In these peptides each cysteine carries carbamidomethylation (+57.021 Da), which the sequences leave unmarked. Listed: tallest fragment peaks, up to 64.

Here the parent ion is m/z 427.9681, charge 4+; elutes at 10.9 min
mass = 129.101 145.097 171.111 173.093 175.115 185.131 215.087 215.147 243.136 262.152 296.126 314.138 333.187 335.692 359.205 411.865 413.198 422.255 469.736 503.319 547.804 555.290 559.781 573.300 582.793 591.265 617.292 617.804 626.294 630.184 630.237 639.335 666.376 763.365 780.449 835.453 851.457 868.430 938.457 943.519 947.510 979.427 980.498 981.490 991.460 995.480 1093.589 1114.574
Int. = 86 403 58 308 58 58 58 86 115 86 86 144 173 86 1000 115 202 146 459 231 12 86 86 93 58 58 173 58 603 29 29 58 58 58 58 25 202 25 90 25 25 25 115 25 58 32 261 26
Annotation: 262.152 is y2; 296.126 is internal-PTD-H2O; 314.138 is internal-PTD; 359.205 is y3; 413.198 is b7^2+; 469.736 is b8^2+; 547.804 is y10-H2O^2+; 555.290 is y5-H2O; 559.781 is b10-H2O^2+; 573.300 is y5; 617.292 is b11-H2O^2+; 626.294 is b11^2+; 938.457 is b8
Ranking:
1. HGQHHDLLPTDVPSR, probability 90%
PTMs: none
Formula: C73H113N25O23
Theoretical neutral mass: 1707.8441 Da
Matched intensity: 49%
Bond coverage: 6 of 14
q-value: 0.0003

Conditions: Experimental condition: organism: Schwanniomyces etchellsii; strain: CECT 11406; material: yeast cells. The digest was prepared with trypsin. Measurements were performed with TripleTOF 6600+ as the instrument.